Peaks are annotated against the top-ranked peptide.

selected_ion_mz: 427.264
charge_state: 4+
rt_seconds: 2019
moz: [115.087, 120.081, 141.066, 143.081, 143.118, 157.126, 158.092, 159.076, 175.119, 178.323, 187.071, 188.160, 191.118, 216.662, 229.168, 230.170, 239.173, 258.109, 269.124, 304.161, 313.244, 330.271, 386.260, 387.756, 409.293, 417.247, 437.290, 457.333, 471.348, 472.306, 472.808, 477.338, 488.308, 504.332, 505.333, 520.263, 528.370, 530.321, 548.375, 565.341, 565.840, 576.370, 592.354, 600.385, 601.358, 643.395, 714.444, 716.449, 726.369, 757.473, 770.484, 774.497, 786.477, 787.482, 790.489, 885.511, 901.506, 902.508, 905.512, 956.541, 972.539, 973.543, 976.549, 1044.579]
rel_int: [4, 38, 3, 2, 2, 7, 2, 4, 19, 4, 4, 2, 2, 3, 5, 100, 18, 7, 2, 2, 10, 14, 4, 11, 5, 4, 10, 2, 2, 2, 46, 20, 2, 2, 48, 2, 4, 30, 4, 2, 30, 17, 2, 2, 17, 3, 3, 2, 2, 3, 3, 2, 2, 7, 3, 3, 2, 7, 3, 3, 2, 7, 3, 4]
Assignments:
ion	m/z
whole tag	230.17
b2	505.33
y6(2+)	472.81
immonium F	120.08
y7(2+)	530.32
y8(2+)	565.84
a2	477.34
y1	175.12
b3	576.37
y9(2+)	601.36
a1	330.27
y4(2+)	387.76
y5(2+)	437.29
int AAD	258.11
y3	417.25
int AVK(tmt)	528.37
a3	548.38
int AA-CO	115.09
int AD	187.07
int AD-CO	159.08
int DAVK(tmt)	643.40
y4-NH3	757.47
y1-NH3	158.09
b2-NH3	488.31
int K(tmt)L	471.35
y2	304.16
int AA	143.08
y4	774.50
int VK(tmt)	457.33
y9-H2O(2+)	592.35
Peptide call: K(tmt)FAADAVK(tmt)LER
Conf.: 99%
Mods: a TMT 6/10/11-plex tag on K1 and a TMT 6/10/11-plex tag on K8
Chemical formula: C72[13C]8H134N18[15N]2O20
Calculated mass: 1705.0292 Da
Matched intensity: 78%
Backbone bonds with an ion: 9 of 10
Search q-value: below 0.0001
Source protein: Transaldolase (TALDO1, P37837)
Protein's organism: Homo sapiens
Residues whose order the peaks leave open: K1-F2

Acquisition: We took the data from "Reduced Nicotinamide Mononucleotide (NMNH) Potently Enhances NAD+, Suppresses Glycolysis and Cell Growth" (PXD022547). The sample derives from Homo sapiens. The sample: material: cultured cells. Enzyme: trypsin. The mass spectrometer used was Orbitrap Fusion Lumos, with HCD as the fragmentation method.